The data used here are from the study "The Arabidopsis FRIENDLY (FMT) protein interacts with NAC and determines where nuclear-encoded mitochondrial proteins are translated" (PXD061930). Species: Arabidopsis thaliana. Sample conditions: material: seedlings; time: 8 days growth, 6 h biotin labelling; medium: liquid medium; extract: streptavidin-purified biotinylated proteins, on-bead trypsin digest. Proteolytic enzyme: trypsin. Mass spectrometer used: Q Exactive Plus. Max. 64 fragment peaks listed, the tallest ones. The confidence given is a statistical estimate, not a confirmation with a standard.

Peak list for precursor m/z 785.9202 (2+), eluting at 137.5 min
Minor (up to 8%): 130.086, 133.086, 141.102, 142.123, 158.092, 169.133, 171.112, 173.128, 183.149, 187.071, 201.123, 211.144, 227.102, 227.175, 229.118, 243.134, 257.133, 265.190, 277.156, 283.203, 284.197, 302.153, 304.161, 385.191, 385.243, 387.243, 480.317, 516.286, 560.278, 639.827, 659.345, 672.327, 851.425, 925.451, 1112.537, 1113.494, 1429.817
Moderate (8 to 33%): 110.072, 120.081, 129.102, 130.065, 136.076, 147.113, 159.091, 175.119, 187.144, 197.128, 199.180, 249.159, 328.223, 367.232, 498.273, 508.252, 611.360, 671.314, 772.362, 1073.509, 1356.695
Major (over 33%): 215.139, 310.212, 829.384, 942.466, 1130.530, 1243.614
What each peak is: imm(F) (120.081), imm(Y) (136.076), y1-NH3 (158.092), int(LG) (171.112), y1 (175.119), a2 (187.144), b2-H2O (197.128), int(IL-CO) (199.180), b2 (215.139), int(IL) (227.175), int(ILG) (284.197), int(LGM) (302.153), y2 (304.161), b3-H2O (310.212), b3 (328.223), int(TILG) (385.243), b5-H2O (480.317), y4 (508.252), b6-H2O (611.360), y5 (671.314), y6 (772.362), y7 (829.384), y8 (942.466), y9 (1073.509), y10-NH3 (1113.494), y10 (1130.530), y11 (1243.614), y12 (1356.695)
Peptide: LTILGMLGTYGFER
Conf.: 0.99
PTMs: none
Error: +2.1 ppm
Matched intensity: 75%